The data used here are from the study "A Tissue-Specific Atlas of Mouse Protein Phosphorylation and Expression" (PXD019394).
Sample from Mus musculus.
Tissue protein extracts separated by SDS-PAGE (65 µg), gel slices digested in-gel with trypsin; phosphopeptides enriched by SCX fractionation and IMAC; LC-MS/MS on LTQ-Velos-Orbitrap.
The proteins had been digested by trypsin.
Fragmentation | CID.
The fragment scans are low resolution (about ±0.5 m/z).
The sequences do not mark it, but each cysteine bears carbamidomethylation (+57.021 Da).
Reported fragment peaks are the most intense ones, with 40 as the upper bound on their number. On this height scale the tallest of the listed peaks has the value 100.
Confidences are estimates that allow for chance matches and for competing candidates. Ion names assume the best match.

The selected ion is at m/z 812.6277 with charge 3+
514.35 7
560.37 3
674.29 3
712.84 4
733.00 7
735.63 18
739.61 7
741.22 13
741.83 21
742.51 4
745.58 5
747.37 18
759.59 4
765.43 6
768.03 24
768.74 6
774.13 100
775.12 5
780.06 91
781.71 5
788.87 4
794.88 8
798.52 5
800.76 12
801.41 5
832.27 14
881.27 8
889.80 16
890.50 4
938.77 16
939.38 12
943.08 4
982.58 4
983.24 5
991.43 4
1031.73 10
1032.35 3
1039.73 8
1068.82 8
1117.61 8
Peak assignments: y5 (674.29), y8²⁺ (514.35), y12²⁺ (747.37), y14²⁺ (881.27), y15²⁺ (938.77), y16²⁺ (1031.73), y18²⁺ (1117.61), y19³⁺ (774.13), b5 (560.37), b13²⁺ (788.87), y14-H3PO4²⁺ (832.27), y15-H3PO4²⁺ (889.80), y18-H3PO4²⁺ (1068.82), y19-H3PO4³⁺ (741.83), prec-H3PO4³⁺ (780.06)
Top hit: DSGNWDTS(+79.97)GS(+79.97)ELS(+79.97)EGELEKR
Confidence: 50%
Competing matches: DSGNWDT(+79.97)SGS(+79.97)ELS(+79.97)EGELEKR, 30%; DSGNWDT(+79.97)S(+79.97)GSELS(+79.97)EGELEKR, 5%
These differ only in where the modification sits.
Precursor neutral mass: 2434.861 Da